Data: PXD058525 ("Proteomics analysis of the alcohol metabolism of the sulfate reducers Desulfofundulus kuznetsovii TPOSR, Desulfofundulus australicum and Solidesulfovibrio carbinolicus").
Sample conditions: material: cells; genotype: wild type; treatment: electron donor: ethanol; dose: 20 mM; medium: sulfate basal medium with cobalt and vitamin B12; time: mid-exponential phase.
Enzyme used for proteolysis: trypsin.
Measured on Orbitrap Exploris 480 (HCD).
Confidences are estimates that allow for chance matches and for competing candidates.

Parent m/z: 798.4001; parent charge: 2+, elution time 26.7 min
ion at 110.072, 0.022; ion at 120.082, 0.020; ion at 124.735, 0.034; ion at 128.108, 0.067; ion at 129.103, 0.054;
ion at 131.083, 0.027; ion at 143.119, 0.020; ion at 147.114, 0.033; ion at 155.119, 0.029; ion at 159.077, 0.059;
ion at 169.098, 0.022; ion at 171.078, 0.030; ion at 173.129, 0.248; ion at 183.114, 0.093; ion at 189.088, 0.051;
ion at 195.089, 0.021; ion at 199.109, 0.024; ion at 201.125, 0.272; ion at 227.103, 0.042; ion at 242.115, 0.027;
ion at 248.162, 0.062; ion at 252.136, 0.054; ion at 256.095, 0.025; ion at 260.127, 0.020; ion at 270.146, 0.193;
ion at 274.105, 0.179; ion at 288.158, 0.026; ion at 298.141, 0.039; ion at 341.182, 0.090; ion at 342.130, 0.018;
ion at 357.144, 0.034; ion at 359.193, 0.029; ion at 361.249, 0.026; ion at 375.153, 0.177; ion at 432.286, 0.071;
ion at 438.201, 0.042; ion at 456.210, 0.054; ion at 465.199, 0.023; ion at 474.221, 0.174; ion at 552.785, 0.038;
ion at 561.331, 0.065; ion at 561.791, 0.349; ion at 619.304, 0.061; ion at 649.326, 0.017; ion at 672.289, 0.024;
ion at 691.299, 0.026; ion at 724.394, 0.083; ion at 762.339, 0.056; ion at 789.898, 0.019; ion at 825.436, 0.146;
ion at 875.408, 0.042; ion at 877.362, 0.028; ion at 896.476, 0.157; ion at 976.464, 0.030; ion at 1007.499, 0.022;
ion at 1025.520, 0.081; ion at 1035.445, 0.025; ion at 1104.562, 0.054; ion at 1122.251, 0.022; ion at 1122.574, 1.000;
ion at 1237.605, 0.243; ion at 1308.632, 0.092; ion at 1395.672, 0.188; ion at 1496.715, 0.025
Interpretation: VTSADPEATYEALTK
Probability: 99%
Competing matches: none
Modifications: none; Calculated mass: 1594.7726 Da; Mass error: +8.2 ppm; Share of listed intensity explained: 88%; Measured neutral mass: 1594.786 Da; Stretches of unproven order: none
Peak assignments: y1-H2O at 129.10, int. SA-CO at 131.08, y1 at 147.11, int. SA at 159.08, int. TS-H2O at 171.08, a2 at 173.13, b2-H2O at 183.11, int. TS at 189.09, int. PE-CO at 199.11, b2 at 201.13, int. PE at 227.10, int. TSA-H2O at 242.12, y2 at 248.16, int. SAD-H2O at 256.10, int. TSA at 260.13, b3-H2O at 270.15, int. SAD at 274.11, b3 at 288.16, int. PEA at 298.14, b4-H2O at 341.18, int. DPE at 342.13, b4 at 359.19, y3 at 361.25, int. TSAD at 375.15, y4 at 432.29, b5-H2O at 456.21, int. EATY at 465.20, b5 at 474.22, y10-H2O^2+ at 552.79, y5 at 561.33, y10^2+ at 561.79, y11^2+ at 619.30, int. PEATYE at 691.30, y6 at 724.39, y7 at 825.44, y8 at 896.48, y9-H2O at 1007.50, y9 at 1025.52, y10-H2O at 1104.56, y10 at 1122.57, y11 at 1237.61, y12 at 1308.63, y13 at 1395.67, y14 at 1496.72